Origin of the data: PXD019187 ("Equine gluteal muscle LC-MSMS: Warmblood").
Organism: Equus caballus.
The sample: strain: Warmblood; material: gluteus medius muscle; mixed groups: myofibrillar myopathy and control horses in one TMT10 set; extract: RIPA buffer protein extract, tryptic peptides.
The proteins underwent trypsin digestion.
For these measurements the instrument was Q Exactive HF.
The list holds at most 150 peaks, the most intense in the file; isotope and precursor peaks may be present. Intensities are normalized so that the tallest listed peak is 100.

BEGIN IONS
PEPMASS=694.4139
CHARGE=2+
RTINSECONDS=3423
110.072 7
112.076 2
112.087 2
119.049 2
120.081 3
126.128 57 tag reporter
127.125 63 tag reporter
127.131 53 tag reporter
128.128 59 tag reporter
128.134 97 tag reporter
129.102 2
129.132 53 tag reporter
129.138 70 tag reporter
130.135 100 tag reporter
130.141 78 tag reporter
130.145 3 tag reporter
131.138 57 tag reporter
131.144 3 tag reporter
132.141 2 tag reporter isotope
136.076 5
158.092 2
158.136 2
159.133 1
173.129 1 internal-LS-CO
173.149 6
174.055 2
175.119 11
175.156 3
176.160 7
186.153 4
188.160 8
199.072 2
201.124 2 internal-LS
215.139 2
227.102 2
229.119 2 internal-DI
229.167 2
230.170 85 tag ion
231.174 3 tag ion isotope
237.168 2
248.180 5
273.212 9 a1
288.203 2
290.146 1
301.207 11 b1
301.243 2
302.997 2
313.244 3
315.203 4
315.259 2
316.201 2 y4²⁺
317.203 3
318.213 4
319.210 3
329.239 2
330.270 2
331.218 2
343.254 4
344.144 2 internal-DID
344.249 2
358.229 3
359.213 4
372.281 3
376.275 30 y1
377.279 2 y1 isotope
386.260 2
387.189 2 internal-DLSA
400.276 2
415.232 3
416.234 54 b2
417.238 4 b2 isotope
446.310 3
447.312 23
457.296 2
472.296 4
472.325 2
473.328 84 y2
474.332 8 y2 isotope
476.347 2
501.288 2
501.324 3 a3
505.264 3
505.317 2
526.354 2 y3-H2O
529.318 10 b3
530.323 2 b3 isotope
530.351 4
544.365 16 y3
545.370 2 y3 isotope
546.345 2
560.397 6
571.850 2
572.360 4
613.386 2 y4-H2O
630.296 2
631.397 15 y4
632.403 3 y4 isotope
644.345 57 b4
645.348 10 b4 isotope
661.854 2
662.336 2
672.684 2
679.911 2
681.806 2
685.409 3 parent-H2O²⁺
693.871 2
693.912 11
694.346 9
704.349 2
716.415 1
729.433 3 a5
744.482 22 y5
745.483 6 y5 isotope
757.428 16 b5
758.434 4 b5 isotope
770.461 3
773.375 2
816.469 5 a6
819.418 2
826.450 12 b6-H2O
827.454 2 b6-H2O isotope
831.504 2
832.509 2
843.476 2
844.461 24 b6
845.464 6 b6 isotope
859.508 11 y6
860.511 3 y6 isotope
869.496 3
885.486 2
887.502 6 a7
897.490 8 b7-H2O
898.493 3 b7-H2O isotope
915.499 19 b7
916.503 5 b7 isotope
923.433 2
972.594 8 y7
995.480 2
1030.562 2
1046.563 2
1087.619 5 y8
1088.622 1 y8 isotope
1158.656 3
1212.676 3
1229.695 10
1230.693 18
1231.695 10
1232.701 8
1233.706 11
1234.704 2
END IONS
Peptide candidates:
* [+229.1629]-ADIDLSAPK[+229.1629] (0.99)
Modified residues: a TMT 6/10/11-plex tag on the N-terminus and a TMT 6/10/11-plex tag on K9
Elemental formula: C56[13C]8H108N12[15N]2O19
Theoretical neutral mass: 1386.8124 Da
Precursor mass error: +0.6 ppm
Protein: AHNAK nucleoprotein (AHNAK, A0A3Q2HJF2)
Residues: 3948-3956
Species: Equus caballus
Order taken from the database: none